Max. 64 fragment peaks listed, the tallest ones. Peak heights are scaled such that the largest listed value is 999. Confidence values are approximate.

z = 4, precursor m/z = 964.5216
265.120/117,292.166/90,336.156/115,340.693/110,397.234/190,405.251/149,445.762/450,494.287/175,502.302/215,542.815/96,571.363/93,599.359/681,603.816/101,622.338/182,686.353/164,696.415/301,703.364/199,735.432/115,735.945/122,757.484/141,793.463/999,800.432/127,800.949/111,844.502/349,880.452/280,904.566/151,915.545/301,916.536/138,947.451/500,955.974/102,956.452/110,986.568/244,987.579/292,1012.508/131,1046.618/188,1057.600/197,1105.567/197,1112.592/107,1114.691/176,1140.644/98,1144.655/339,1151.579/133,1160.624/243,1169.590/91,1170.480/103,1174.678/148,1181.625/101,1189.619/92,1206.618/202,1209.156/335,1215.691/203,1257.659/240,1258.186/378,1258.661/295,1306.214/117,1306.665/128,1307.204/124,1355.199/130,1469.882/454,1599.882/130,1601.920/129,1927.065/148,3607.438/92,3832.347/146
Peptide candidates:
#1 [Acetyl]-SQPPPPPPPLPPPPPPPEAPQTPSSLASAAASGGLLK[GG]R: probable
Mods: acetylation on the N-terminus and a diglycine remnant of ubiquitin on K37; Elemental formula: C175H276N46O52; Theoretical neutral mass: 3854.0367 Da; Explained intensity: 32%; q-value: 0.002; Neutral mass: 3854.057 Da; Stretches of unproven order: S1-P12, P16-T22, P23-L26, S32-R38
Ion assignments:
| m/z | ion |
|---|---|
| 599.359 | PPPPPL internal |
| 844.502 | y7 |
| 1144.655 | y11 |
| 1209.156 | y24 2+ |
| 915.545 | y8 |
| 987.579 | y9 13C |
| 986.568 | y9 |
| 1160.624 | y23 2+ |
| 1257.659 | y25 2+ |
| 502.302 | PPPPL internal |
| 1215.691 | y12 |
| 1057.600 | y10 |
| 405.251 | PPPL internal |
| 1599.882 | y16 |
| 800.432 | y16 2+ |
| 1306.214 | y26 2+ |
| 292.166 | PPP internal |

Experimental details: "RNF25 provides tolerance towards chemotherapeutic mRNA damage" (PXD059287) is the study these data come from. This sample is of Homo sapiens origin. Sample details: strain: HAP1; material: cells; dose: 5 µM; time: 4 hours; extract: diGly (ubiquitin remnant) peptide enrichment. The sample was digested using trypsin. Peptides were fragmented with HCD and the spectra were recorded on Q Exactive Plus.